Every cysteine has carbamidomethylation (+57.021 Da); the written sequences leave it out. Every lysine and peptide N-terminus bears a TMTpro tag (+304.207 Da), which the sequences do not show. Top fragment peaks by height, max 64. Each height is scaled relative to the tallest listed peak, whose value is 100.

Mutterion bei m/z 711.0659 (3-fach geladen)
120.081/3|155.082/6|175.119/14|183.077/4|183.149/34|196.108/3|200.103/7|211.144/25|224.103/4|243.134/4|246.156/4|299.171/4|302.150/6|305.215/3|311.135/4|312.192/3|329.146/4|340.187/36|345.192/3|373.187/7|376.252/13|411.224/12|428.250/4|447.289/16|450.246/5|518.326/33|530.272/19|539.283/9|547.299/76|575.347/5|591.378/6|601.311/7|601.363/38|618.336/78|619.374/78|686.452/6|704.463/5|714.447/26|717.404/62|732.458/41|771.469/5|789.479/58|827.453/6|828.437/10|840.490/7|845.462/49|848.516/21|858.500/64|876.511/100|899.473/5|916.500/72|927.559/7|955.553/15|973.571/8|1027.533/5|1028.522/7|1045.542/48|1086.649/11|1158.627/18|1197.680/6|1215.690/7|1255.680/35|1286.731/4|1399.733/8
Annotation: y1+ +R = 175.119, y2+ +A = 246.156, y4+ +GF = 450.246, y5+ +P = 547.299, y6+ +A = 618.336, y7+ +V = 717.404, y8+ +Q = 845.462, y9+ +A = 916.500, y10+ +E = 1045.542, y11+ +L = 1158.627, y12+ +P = 1255.680, y14+ +GS = 1399.733, b1+ +A = 376.252, b2+ +A = 447.289, b3+ +A = 518.326, b4+ +T = 619.374, b5+ +L = 732.458, b6+ +G = 789.479, b7+ +S = 876.511, b8+ +P = 973.571, b9+ +L = 1086.649, b10+ +E = 1215.690, b11+ +A = 1286.731, y5-NH3+ = 530.272, y6-NH3+ = 601.311, y8-NH3+ = 828.437, y9-NH3+ = 899.473, y10-H2O+ = 1027.533, y10-NH3+ = 1028.522, b4-H2O+ = 601.363, b5-H2O+ = 714.447, b6-H2O+ = 771.469, b7-H2O+ = 858.500, b8-H2O+ = 955.553, b10-H2O+ = 1197.680, a4+ = 591.378, a5+ = 704.463, a7+ = 848.516, internal-PG = 155.082, internal-PL-CO = 183.149, internal-AQ = 200.103, internal-PL = 211.144, internal-LE = 243.134, internal-AQV = 299.171, internal-PGF = 302.150, internal-EAQ-H2O = 311.135, internal-EAQ = 329.146, internal-PLE = 340.187, internal-APGF = 373.187, internal-PLEA = 411.224, internal-PLEAQ = 539.283, immonium F = 120.081, cleaved tag = 305.215
Proposed sequence: AAATLGSPLEAQVAPGFAR
Confidence: secure
Modifications: only the fixed ones | Elemental formula: C89[13C]7H156N24[15N]2O28 | Calculated mass: 2130.1758 Da | Error: +0.0 ppm | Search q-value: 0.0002 | From protein: Brain-enriched guanylate kinase-associated protein (Begain, O88881) | Species: Rattus norvegicus

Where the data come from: Sample: Rattus norvegicus. Conditions of this sample: material: hippocampus; time: young adult (8 weeks old at start); tmt mix: ethanol gavage and water gavage rats; fraction: 5. Digested with trypsin. Instrument = Q Exactive HF.